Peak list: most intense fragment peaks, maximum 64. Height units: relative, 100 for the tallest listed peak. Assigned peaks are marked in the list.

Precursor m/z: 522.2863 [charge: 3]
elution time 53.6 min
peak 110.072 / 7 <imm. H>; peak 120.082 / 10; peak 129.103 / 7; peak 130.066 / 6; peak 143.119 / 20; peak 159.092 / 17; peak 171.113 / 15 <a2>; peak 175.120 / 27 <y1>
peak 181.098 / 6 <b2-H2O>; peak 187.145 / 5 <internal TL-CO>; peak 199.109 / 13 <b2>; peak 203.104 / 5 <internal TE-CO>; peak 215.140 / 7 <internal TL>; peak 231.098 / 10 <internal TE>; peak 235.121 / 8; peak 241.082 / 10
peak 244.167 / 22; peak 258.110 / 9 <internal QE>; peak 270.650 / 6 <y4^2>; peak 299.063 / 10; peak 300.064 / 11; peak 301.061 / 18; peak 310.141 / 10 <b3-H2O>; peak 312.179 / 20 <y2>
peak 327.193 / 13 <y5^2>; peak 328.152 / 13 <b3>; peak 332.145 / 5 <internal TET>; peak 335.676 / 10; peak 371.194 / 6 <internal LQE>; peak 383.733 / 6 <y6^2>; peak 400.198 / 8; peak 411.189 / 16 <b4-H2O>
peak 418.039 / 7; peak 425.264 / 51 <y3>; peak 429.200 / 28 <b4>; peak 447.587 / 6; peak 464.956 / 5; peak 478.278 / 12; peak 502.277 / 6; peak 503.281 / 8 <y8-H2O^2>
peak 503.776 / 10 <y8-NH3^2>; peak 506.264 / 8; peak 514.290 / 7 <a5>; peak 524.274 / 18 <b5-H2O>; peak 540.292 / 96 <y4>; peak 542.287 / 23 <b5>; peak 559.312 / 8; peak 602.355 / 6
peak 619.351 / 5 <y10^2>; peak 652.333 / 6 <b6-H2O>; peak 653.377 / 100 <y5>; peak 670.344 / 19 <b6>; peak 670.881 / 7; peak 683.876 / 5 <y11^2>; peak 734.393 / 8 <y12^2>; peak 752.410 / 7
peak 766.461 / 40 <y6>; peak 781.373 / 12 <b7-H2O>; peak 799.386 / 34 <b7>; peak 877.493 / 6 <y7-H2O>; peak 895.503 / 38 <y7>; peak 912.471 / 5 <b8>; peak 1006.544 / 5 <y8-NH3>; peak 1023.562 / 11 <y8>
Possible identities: {"PTETLQELLDLHR": "99%"}
Modifications: none
Chemical formula: C68H113N19O23
Cleavages seen: 12 of 12
Order not fixed by the main ion series: none

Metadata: Source organism: Homo sapiens. Precursors were fragmented using HCD.